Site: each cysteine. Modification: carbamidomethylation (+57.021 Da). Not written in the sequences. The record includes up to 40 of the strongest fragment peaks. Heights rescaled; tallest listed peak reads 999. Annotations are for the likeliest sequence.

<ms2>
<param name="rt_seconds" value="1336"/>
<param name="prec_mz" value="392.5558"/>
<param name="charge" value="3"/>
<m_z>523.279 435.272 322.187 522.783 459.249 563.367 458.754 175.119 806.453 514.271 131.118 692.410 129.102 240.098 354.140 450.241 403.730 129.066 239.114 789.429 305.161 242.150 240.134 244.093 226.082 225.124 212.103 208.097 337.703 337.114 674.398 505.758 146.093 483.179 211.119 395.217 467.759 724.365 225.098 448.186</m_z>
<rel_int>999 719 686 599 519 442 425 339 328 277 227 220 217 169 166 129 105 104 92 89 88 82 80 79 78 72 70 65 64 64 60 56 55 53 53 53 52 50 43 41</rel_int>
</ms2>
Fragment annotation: y1+ +R at 175.119 | y2+ +F at 322.187 | y3+ +I at 435.272 | y4+ +K at 563.367 | y5+ +E at 692.410 | y6+ +N at 806.453 | y6++ at 403.730 | y7++ +Q at 467.759 | b2+ +LQ at 242.150 | y2-NH3+ at 305.161 | y5-H2O+ at 674.398 | y5-H2O++ at 337.703 | y6-NH3+ at 789.429 | y6-NH3++ at 395.217 | y7-H2O++ at 458.754 | y7-NH3++ at 459.249 | y8-H2O++ at 522.783 | y8-NH3++ at 523.279 | b2-NH3+ at 225.124 | b6-NH3+ at 724.365 | NE-H2O internal at 226.082 | NE internal at 244.093
Possible peptides:
#1 LQQNEKIFR (high, 99%)
Modified residues: none
Calculated monoisotopic mass: 1174.6459 Da
Precursor mass error: -0.2 ppm
Stretches of unproven order: L1-Q2

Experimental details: Sample conditions: run type: standard. Fragmentation type: HCD. Origin: chemical peptide synthesis.